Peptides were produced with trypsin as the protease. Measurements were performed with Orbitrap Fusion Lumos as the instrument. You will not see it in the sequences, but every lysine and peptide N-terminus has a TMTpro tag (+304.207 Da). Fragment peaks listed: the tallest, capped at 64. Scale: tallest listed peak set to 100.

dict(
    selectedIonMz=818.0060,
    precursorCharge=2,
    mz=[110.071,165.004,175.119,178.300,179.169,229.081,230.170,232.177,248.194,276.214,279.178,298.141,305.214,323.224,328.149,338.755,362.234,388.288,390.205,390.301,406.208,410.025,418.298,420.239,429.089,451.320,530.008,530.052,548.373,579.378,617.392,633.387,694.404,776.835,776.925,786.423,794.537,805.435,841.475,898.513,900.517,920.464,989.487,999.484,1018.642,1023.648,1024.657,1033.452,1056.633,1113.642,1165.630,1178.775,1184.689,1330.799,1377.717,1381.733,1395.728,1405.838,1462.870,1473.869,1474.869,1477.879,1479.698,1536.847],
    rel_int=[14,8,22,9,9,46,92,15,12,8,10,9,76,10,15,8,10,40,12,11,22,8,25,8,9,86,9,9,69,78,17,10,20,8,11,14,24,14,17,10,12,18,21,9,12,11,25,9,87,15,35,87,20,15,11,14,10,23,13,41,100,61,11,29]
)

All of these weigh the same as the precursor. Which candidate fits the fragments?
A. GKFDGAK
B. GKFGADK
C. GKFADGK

A

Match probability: 99%
Peak annotations: {"451.320": "y1 +K", "579.378": "y3 +GA", "694.404": "y4 +D", "841.475": "y5 +F", "362.234": "b1 +G", "794.537": "b2 +K", "1056.633": "b4 +FD", "1184.689": "b6 +GA", "305.214": "cleaved tag"}